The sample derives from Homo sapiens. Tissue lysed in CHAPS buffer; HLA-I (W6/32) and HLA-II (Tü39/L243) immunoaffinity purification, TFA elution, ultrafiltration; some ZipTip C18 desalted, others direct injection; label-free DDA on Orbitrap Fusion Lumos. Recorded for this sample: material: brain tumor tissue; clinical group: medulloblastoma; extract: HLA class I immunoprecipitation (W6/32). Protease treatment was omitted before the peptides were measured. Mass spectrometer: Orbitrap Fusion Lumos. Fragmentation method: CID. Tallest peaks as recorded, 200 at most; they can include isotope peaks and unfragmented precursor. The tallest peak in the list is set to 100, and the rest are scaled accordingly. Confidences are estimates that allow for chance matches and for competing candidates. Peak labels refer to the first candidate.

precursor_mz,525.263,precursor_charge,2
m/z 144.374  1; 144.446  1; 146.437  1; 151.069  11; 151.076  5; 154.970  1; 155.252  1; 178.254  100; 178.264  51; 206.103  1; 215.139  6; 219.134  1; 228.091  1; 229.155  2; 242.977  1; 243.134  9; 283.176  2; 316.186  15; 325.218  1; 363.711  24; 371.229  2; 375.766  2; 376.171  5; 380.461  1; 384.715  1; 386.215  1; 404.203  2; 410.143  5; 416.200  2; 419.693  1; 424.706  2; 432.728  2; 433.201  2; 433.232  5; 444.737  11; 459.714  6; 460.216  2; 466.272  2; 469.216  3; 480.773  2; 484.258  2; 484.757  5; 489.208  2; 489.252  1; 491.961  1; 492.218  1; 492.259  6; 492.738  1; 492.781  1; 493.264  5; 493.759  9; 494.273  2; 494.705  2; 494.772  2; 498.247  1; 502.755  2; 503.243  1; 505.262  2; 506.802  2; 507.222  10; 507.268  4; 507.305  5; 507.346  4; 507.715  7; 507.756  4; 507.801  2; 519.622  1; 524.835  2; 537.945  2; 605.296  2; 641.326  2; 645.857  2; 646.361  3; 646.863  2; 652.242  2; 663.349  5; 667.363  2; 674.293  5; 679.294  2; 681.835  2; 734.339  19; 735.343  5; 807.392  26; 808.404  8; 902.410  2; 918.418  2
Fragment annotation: 219.134: y(2), 316.186: y(3), 679.294: y(6), 807.392: y(7), 404.203: y(7)^2+, 243.134: b(2), 371.229: b(3), 605.296: b(5), 734.339: b(6), 416.200: b(7)^2+, 918.418: b(8), 459.714: b(8)^2+, 215.139: a(2), 493.264: parent-CH4SO^2+, 460.216: b(8)^2+ 13C, 735.343: b(6) 13C
Peptide candidates:
  LEKSM[+15.9949]EPSL | 99%
Calculated mass: 1048.5111 Da
Explained intensity: 22%
Cleavages seen: 6 of 8
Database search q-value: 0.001
Organism: Homo sapiens
Neutral mass: 1048.511 Da
Order not shown by the fragments: L1-E2, S4-M5